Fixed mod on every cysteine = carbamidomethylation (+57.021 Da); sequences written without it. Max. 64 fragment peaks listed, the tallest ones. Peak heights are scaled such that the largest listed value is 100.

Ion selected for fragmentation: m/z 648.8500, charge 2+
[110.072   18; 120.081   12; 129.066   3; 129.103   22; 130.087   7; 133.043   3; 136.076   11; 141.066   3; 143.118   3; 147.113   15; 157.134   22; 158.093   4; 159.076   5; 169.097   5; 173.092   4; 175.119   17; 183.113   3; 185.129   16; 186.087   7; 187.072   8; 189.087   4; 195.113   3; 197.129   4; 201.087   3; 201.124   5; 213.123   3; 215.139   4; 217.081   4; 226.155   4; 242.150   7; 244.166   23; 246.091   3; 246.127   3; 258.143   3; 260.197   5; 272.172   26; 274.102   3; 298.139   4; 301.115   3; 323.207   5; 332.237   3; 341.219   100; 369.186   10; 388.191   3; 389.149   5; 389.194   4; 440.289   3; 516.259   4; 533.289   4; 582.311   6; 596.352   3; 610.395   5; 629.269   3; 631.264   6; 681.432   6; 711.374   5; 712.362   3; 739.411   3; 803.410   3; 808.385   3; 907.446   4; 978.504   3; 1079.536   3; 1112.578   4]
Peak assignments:
341.219 y3
244.166 y2
129.103 y1-H2O
157.134 a2
185.129 b2
147.113 y1
187.072 int(GE)
242.150 b3
130.087 y1-NH3
681.432 y7
159.076 int(GE-CO)
610.395 y6
323.207 y3-H2O
226.155 y2-H2O
197.129 int(VP)
1112.578 y11
195.113 int(PP)
440.289 y4
246.091 int(NM)
301.115 int(GEN)
129.066 int(AG)
Match: LAGENMAGLVPPK
Match confidence: 99%
Precursor mass error: -4.1 ppm
Backbone bonds with an ion: 8 of 12
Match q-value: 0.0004

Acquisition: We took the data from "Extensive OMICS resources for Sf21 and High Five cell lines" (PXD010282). The study's record names Spodoptera frugiperda and Trichoplusia ni. Sample conditions: strain: Sf21; material: cells; extract: tryptic peptides, high pH reversed-phase prefractionated; method: MaxQuant Andromeda peak list, HCD FTMS. The sample was digested using trypsin. Fragments with a clear isotope pattern were recalculated as singly charged ions.